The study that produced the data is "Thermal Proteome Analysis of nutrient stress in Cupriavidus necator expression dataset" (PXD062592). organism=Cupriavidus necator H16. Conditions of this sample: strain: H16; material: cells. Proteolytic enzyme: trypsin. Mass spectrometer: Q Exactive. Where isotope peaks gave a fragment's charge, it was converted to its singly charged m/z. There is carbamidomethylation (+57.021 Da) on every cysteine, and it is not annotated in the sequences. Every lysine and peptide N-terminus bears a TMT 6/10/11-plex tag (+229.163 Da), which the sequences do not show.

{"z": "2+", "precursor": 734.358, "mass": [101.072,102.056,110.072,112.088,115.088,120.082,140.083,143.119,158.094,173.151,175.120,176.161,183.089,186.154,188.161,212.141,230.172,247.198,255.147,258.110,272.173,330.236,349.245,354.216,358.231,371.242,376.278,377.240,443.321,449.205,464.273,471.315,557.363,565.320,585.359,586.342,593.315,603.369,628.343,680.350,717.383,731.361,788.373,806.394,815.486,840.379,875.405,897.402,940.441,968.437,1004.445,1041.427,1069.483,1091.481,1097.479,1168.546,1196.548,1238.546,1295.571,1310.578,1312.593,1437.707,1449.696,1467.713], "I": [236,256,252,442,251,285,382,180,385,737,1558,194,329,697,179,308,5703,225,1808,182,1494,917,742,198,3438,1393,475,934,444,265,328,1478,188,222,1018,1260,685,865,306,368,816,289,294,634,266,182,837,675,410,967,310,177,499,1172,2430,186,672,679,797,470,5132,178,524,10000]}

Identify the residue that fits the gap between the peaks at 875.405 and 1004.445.
Gap 129.040: glutamate (E), residue mass 129.043.

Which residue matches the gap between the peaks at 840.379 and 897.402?
Difference 57.023, in line with glycine (G) (residue mass 57.021).

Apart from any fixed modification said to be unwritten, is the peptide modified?
No, there is none to report.

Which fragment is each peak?
mz,ion
1467.713,prec
230.172,tag ion
1097.479,b8
255.147,y2-NH3
175.120,y1
272.173,y2
371.242,y3
1091.481,y10
968.437,b7
377.240,b1
875.405,y8
349.245,a1
593.315,b3
897.402,b6
1196.548,b9
1069.483,a8
112.088,imm R-NH3
940.441,a7
158.094,y1-NH3
680.350,b4
464.273,b2
1004.445,y9
628.343,y6
788.373,y7
120.082,imm F
102.056,imm E
565.320,a3
354.216,y3-NH3
258.110,internal-GAE
840.379,b5

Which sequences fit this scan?
FSESCGAEVPR
Assignment confidence: 99%
Could also be: none close

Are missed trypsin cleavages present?
There are none.